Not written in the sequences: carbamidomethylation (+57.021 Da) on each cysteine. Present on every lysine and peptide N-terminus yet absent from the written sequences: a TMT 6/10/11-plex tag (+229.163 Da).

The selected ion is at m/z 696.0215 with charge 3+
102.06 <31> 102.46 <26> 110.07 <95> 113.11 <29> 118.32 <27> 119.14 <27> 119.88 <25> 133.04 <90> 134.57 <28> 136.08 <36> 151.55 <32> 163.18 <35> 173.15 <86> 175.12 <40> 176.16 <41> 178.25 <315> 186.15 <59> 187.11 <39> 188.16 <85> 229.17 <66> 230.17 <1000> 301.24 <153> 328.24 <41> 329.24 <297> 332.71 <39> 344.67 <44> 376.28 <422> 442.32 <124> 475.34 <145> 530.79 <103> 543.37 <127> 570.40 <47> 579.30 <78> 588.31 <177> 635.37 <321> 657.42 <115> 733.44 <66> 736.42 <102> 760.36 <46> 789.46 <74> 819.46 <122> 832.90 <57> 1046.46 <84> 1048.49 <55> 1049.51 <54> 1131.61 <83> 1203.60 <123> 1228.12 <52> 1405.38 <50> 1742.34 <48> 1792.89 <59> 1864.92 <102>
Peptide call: VLTNCRDDM(ox)TCVK (0.99)
Modified residues: oxidation on M9; Elemental formula: C79[13C]8H150N22[15N]2O28S3; Calculated mass: 2085.0423 Da; Mass error: +0.2 ppm; Explained intensity: 57%; Cleavages seen: 9 of 12; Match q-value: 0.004; Protein match: 4-trimethylaminobutyraldehyde dehydrogenase (ALDH9A1, P49189); Species: Homo sapiens; Observed mass: 2085.043 Da; Order not fixed by the main ion series: C5-D8
Marked peaks: immonium C(cam) = 133.04 | tag ion = 230.17 | a1 = 301.24 | b1 = 329.24 | y1 = 376.28 | b2 = 442.32 | y2 = 475.34 | b3 = 543.37 | y3 = 635.37 | b4 = 657.42 | y4 = 736.42 | y5-CH4SO = 819.46 | y7-CH4SO = 1049.51 | b8 = 1203.60

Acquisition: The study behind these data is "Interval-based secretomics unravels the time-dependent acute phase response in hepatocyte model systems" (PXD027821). In terms of species, the sample is from Homo sapiens. Recorded for this sample: material: secretome (cell culture supernatant). The protein sample was treated with trypsin for digestion. The experiment used Q Exactive as its mass spectrometer.